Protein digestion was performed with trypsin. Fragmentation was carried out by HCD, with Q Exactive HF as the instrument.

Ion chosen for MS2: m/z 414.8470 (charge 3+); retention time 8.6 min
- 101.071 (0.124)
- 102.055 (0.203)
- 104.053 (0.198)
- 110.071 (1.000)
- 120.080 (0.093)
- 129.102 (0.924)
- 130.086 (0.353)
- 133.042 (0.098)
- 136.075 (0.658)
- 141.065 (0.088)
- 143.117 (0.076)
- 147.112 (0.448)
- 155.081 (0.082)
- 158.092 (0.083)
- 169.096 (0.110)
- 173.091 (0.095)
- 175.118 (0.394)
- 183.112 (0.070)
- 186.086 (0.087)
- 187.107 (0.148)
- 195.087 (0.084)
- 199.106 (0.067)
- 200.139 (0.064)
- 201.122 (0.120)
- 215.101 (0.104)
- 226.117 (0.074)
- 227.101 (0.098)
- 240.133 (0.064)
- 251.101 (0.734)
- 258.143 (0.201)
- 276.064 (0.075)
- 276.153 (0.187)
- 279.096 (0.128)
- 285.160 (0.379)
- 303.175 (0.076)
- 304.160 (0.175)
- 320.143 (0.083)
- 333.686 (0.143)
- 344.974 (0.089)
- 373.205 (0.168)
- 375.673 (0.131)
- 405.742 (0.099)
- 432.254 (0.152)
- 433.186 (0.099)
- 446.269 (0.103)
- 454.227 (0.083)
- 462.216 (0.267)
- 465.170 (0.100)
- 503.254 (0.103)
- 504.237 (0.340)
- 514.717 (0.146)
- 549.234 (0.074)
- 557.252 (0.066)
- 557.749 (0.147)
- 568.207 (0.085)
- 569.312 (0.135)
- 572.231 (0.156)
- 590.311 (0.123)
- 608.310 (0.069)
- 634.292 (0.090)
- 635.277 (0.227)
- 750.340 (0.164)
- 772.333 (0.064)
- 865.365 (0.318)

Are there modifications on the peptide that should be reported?
Yes. What should be reported: carbamidomethylation on C5.

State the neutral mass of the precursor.
Neutral mass = 3 × (m/z − 1.00728) = 1241.519 Da.

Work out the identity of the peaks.
147.112 is y1 +K | 276.153 is y2 +E | 462.216 is y4 +GE | 590.311 is y5 +K | 750.340 is y6 +C[+57.0215] | 375.673 is y6(2+) | 865.365 is y7 +D | 433.186 is y7(2+) | 514.717 is y8(2+) +Y | 572.231 is y9(2+) +D | 215.101 is b2 +VD | 129.102 is y1-H2O | 130.086 is y1-NH3 | 258.143 is y2-H2O | 187.107 is a2 | 102.055 is imm E | 133.042 is imm C(cam) | 136.075 is imm Y

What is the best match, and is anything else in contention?
VDYDC[+57.0215]KGEEK
Assignment confidence: 99%

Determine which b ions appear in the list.
b2.

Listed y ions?
y1, y2, y4, y5, y6, y7, y8 and y9.

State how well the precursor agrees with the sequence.
The deviation from the calculated m/z of 414.8484 is -3.4 ppm.

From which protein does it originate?
Neurogenic locus notch homolog protein 1-like isoform X1 (LOC116305499, A0A6P8IW82, Actinia tenebrosa), residues 735 to 744.